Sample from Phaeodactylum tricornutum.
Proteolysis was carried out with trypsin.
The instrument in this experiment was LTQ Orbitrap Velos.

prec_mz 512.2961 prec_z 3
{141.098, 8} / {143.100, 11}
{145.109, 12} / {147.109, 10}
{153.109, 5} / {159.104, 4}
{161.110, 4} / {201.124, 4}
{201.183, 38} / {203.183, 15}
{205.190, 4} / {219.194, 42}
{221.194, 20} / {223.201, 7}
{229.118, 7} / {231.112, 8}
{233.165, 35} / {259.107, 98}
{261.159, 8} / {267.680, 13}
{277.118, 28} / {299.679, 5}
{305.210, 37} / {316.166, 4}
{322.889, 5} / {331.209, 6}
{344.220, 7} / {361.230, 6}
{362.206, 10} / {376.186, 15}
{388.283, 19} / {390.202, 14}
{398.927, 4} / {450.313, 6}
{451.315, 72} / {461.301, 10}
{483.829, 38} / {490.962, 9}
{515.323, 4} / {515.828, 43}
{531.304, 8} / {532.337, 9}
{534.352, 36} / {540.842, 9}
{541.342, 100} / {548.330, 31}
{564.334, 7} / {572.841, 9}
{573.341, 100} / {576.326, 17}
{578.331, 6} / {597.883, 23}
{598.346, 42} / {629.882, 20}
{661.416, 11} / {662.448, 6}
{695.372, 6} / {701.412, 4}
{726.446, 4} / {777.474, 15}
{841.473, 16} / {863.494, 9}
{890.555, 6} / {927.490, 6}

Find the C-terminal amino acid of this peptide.
The residue is lysine (K).

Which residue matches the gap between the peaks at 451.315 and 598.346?
Gap: 147.031 | Match: methionine (M) with oxidation | Residue mass: 147.035

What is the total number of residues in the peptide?
Number of residues: 7.

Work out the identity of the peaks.
541.34,y4-CH4SO^2
573.34,y4^2
259.11,b2-H2O
451.32,y1
515.83,y3^2
598.35,y2
483.83,y3-CH4SO^2
305.21,cleaved tag
534.35,y2-CH4SO
277.12,b2
597.88,y5-CH4SO^2
629.88,y5^2
376.19,int(FID)
390.20,b3
267.68,y2-CH4SO^2
661.42,int(IDK[iTRAQ8plex])
362.21,a3
490.96,precursor-CH4SO^3
564.33,y4-H2O^2
299.68,y2^2

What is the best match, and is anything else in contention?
{"[Acetyl]-SFIDK[iTRAQ8plex]M[Oxidation]K[iTRAQ8plex]": "99%"}